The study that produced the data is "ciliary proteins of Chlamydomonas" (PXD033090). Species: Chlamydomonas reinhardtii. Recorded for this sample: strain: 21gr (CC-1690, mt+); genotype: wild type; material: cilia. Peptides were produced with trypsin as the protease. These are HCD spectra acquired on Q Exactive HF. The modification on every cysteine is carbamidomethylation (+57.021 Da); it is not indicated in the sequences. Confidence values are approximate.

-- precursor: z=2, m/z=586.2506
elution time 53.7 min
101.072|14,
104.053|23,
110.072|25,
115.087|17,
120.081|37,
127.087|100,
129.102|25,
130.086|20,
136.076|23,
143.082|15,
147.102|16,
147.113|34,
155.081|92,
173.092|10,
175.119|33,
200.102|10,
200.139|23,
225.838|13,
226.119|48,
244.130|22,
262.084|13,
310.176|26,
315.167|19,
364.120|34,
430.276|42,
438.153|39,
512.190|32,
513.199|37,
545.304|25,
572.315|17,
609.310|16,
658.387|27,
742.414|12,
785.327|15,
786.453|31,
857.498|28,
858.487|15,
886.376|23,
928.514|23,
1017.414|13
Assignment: GPMTCWEYK
Estimated confidence: firm
Molecular formula: C52H74N12O15S2 | Calculated mass: 1170.4838 Da | Precursor mass error: +2.4 ppm | Bonds covered: 5 of 8 | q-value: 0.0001 | Source protein: 5-methyltetrahydropteroyltriglutamate--homocysteine S-methyltransferase (CHLRE_03g180750v5, A8JH37) | Residues the ladder does not order: G1-P2, C5-E7
Explained peaks: y_1 = 147.113; y_2 = 310.176; y_5 = 785.327; y_6 = 886.376; y_7 = 1017.414; b_2 = 155.081; y_1-H2O = 129.102; y_1-NH3 = 130.086; a_2 = 127.087; immonium M = 104.053; immonium Y = 136.076
Apparently also in the isolation window: ATAAAQLDAAIR (2+), giving b_2 = 173.092; y_1 = 175.119; b_3 = 244.130; b_4 = 315.167; y_4 = 430.276; y_5 = 545.304; y_6 = 658.387; y_9 = 928.514